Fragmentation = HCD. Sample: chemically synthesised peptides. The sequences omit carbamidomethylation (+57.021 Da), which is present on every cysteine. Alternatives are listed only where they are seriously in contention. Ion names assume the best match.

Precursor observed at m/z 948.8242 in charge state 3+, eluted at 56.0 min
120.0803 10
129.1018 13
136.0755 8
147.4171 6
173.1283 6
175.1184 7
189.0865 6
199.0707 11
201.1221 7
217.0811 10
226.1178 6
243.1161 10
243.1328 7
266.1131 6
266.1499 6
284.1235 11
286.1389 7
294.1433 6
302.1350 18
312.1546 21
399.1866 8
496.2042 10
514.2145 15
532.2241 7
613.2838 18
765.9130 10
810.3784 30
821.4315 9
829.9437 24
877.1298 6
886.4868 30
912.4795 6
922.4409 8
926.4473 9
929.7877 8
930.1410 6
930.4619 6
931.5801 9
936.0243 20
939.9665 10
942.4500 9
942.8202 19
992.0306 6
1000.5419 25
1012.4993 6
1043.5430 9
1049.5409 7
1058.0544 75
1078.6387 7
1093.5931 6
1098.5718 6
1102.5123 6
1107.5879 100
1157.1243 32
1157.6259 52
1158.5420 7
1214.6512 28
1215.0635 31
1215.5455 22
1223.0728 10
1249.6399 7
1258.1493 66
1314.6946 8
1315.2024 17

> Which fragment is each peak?
- 931.5801: y7
- 765.9130: y12^2+
- 829.9437: y13^2+
- 886.4868: y14^2+
- 936.0243: y15^2+
- 1000.5419: y16^2+
- 1058.0544: y17^2+
- 1107.5879: y18^2+
- 1157.1243: y19^2+
- 1258.1493: y21^2+
- 1314.6946: y22^2+
- 217.0811: b2
- 532.2241: b5
- 129.1018: y1-18
- 821.4315: y13-17^2+
- 992.0306: y16-17^2+
- 1049.5409: y17-17^2+
- 1249.6399: y21-17^2+
- 199.0707: b2-18
- 312.1546: b3-18
- 399.1866: b4-18
- 514.2145: b5-18
- 613.2838: b6-18
- 189.0865: a2
- 942.8202: precursor-18^3+
- 173.1283: SI-28 internal
- 201.1221: SI internal
- 284.1235: SDV-18 internal
- 302.1350: SDV internal
- 136.0755: imm Y
- 1157.6259: y19^2+ M+1
- 1315.2024: y22^2+ M+1

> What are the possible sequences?
ESISDVVDEVIQNCPIDVRRPLYK
Probability: 99%

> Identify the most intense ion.
mz=1107.5879; ion=y18^2+; description=the last 18 residues (VDEVIQNCPIDVRRPLYK), charge 2+